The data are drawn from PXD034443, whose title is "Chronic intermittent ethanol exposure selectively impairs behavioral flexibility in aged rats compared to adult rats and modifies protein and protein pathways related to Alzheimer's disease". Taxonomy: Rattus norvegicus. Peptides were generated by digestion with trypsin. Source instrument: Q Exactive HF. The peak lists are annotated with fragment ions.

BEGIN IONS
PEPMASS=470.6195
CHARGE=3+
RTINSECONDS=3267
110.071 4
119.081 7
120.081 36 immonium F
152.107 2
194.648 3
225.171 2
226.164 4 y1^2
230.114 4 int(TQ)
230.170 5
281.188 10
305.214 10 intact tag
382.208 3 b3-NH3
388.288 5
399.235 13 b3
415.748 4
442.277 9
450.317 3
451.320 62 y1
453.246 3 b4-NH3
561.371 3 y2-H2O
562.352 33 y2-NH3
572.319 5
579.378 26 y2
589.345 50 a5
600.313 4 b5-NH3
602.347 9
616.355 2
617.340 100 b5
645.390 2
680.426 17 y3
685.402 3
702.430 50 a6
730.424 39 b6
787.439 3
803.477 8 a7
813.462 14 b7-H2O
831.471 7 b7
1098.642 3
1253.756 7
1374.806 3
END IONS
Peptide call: RLEAFLTQK[+304.2071] (confidence 99%)
Modifications: a TMTpro tag on K9
Monoisotopic mass: 1408.8363 Da
Error: +0.3 ppm
Intensity explained: 84%
Bond coverage: 5 of 8
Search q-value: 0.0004
Measured neutral mass: 1408.837 Da